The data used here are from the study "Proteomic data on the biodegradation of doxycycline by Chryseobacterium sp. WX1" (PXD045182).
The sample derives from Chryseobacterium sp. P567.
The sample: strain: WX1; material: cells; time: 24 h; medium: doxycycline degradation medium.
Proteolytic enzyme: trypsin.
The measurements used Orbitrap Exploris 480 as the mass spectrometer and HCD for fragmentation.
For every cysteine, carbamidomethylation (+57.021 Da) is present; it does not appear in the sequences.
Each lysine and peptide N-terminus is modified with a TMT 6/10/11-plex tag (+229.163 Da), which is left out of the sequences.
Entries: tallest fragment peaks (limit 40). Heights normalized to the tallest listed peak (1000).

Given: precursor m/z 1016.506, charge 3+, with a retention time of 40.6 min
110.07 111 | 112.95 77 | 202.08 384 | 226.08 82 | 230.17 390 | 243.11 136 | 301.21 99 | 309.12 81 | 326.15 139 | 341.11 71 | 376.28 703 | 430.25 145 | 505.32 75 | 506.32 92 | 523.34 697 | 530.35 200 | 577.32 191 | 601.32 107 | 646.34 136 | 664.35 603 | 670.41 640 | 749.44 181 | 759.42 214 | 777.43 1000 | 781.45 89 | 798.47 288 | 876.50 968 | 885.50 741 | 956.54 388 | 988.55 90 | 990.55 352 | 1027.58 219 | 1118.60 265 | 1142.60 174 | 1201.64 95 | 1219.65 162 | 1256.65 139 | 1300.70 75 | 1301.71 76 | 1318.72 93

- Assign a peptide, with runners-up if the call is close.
  * AEFSIVNQTVDDDQNDAASQFFK	almost certain

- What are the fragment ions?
  376.28 y1; 523.34 y2; 670.41 y3; 798.47 y4; 885.50 y5; 956.54 y6; 1027.58 y7; 1142.60 y8; 1256.65 y9; 301.21 b1; 430.25 b2; 577.32 b3; 664.35 b4; 777.43 b5; 876.50 b6; 990.55 b7; 1118.60 b8; 1219.65 b9; 1318.72 b10; 506.32 y2-NH3; 781.45 y4-NH3; 646.34 b4-H2O; 759.42 b5-H2O; 1201.64 b9-H2O; 1300.70 b10-H2O; 749.44 a5; 243.11 internal NQ; 230.17 intact tag; 1301.71 b10-H2O iso1

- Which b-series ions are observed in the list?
  b1, b2, b3, b4, b5, b6, b7, b8, b9 and b10.

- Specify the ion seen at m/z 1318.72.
  The annotation at m/z 1318.72 is b10, which stands for the first 10 residues (AEFSIVNQTV), charge 1+.